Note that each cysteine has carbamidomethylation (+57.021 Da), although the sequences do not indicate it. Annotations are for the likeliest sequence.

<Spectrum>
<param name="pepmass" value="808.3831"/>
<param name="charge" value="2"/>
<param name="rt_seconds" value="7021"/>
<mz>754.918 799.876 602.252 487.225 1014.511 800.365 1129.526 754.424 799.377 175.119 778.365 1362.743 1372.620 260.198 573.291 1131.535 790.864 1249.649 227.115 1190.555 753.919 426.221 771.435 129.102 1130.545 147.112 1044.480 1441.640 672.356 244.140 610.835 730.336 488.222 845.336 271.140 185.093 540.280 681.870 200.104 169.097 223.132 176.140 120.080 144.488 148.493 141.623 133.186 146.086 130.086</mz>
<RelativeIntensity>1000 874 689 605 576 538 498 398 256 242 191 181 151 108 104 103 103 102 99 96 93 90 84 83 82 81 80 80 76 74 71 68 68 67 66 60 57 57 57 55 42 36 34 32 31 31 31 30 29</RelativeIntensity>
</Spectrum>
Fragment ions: 175.119 = y1 +R, 426.221 = y3 +HN, 573.291 = y4 +F, 672.356 = y5 +V, 1014.511 = y8 +NEV, 1372.620 = y12, 244.140 = b2 +SR, 487.225 = b5 +GAD, 602.252 = b6 +D, 845.336 = b8 +NE, 1441.640 = b13, 227.115 = b2-NH3, 799.377 = prec-H2O++, 799.876 = prec-NH3++, 120.080 = immonium F
Suggested sequence: SRGADDNEVVFHNR, probability 0.99
PTMs: none | Explained intensity: 46% | Bond coverage: 8 of 13 | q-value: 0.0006 | Observed mass: 1614.752 Da | Residues the ladder does not order: S1-R2, G3-D5, N7-E8, H12-N13

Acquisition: Sample conditions: organism: Helicobacter pylori. Digest: trypsin.